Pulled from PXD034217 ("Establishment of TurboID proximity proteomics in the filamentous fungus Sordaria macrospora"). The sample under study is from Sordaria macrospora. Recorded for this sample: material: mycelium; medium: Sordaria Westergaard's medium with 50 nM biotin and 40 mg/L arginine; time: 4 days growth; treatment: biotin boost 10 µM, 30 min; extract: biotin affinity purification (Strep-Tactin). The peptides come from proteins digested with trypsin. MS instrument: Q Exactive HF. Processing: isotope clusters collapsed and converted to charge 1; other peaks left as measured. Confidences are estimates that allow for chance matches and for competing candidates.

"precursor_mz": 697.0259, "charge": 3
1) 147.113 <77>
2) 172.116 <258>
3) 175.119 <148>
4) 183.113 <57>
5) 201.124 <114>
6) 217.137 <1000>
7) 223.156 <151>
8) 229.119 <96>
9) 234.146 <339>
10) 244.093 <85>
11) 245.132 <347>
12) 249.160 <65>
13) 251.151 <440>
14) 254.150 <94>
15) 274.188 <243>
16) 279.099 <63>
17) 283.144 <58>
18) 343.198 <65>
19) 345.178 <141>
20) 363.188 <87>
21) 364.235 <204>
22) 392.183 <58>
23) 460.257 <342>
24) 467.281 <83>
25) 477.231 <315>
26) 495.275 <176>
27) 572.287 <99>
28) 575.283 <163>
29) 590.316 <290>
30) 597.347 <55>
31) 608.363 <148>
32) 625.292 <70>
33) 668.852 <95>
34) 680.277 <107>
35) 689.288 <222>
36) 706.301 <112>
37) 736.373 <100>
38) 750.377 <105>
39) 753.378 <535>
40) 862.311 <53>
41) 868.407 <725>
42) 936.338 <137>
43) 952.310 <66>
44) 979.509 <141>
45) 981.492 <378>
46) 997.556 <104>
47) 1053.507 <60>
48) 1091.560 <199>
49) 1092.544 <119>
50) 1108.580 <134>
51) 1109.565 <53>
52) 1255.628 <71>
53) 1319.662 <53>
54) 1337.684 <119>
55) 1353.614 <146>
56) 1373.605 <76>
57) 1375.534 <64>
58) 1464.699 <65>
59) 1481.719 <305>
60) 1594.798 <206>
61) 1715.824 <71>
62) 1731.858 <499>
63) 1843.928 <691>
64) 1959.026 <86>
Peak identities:
ion	m/z
y1	147.113
internal LD-CO	201.124
a2	217.137
internal LH-CO	223.156
internal LD	229.119
y2	234.146
internal NE	244.093
b2	245.132
internal LH	251.151
internal DY	279.099
y3-H2O	345.178
y3	363.188
internal ILH	364.235
internal LDY	392.183
a4	467.281
y4	477.231
b4	495.275
y5	590.316
b5	608.363
b11(2+)	668.852
b12(2+)	750.377
y6	753.378
y7	868.407
y16(2+)	979.509
y8	981.492
b9-NH3	1091.560
b9	1108.580
b11-NH3	1319.662
y11	1353.614
y12-NH3	1464.699
y12	1481.719
y13	1594.798
y14	1731.858
First choice: MILHLKDEQLDYLNESK
Confidence in the match: very strong
Modifications: none
Elemental formula: C92H149N23O30S
Error: -0.1 ppm
Matched intensity: 66%
Cleavages seen: 14 of 16
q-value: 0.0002
From protein: Histidine kinase/HSP90-like ATPase domain-containing protein (SMACR_04445, A0A8S8ZWW4)
Protein positions: 174-190
Species: Sordaria macrospora
Order taken from the database: D7-Q9